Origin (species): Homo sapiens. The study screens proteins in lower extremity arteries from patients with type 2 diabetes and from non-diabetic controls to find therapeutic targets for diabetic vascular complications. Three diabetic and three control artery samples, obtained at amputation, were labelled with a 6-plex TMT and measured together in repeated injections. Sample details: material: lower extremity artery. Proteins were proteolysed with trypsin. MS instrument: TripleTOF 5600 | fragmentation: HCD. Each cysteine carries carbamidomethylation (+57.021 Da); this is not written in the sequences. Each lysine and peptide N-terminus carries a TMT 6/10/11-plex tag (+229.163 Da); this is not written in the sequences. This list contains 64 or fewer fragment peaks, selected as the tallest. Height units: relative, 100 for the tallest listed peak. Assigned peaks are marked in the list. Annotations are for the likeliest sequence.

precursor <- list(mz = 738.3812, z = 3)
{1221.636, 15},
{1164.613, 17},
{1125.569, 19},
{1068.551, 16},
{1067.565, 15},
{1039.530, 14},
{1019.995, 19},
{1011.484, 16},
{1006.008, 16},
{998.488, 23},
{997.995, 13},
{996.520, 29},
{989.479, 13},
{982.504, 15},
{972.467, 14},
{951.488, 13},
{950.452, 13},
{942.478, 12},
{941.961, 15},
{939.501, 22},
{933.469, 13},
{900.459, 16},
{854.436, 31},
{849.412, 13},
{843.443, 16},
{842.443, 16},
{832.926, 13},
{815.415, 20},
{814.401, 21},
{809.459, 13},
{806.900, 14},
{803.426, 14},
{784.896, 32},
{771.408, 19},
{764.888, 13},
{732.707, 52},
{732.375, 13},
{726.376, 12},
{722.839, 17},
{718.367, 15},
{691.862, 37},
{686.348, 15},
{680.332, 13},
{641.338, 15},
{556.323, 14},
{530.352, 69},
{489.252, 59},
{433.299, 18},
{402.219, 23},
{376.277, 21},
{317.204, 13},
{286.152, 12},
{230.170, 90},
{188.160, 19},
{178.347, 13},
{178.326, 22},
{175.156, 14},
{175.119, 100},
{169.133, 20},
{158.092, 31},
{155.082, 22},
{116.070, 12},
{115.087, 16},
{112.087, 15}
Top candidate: no peptide assigned